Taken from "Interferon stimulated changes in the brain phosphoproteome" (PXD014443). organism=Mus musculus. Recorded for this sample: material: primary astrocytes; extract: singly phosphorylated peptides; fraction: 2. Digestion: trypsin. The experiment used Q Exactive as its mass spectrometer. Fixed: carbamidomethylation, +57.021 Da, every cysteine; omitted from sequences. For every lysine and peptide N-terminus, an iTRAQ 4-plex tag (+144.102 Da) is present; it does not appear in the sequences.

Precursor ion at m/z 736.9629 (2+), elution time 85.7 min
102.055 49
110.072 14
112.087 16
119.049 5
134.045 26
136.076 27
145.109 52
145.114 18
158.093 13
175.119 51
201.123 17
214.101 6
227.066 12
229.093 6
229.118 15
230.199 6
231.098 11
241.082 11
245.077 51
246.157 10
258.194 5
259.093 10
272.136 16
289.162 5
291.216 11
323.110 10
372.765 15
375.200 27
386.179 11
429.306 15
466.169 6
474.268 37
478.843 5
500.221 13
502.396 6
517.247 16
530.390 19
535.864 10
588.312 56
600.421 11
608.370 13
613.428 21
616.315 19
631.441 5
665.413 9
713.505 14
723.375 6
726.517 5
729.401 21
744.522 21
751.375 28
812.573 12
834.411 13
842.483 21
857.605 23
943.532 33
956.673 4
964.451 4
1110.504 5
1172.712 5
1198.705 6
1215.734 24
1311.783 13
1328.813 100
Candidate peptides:
  LKTLLVNNNR, probability 99%
Chemical formula: C59[13C]6H117N19[15N]2O17 | Error: +2.3 ppm | Observed mass: 1471.911 Da
Peak annotations: 175.119 y1, 289.162 y2, 517.247 y4, 616.315 y5, 729.401 y6, 842.483 y7, 943.532 y8, 1215.734 y9, 608.370 y9²⁺, 258.194 b1, 530.390 b2, 631.441 b3, 744.522 b4, 857.605 b5, 429.306 b5²⁺, 956.673 b6, 478.843 b6²⁺, 535.864 b7²⁺, 158.093 y1-NH3, 272.136 y2-NH3, 386.179 y3-NH3, 500.221 y4-NH3, 1198.705 y9-NH3, 613.428 b3-H2O, 726.517 b4-H2O, 230.199 a1, 502.396 a2, 600.421 internal-KTLL, 112.087 immonium R-NH3, 145.109 whole tag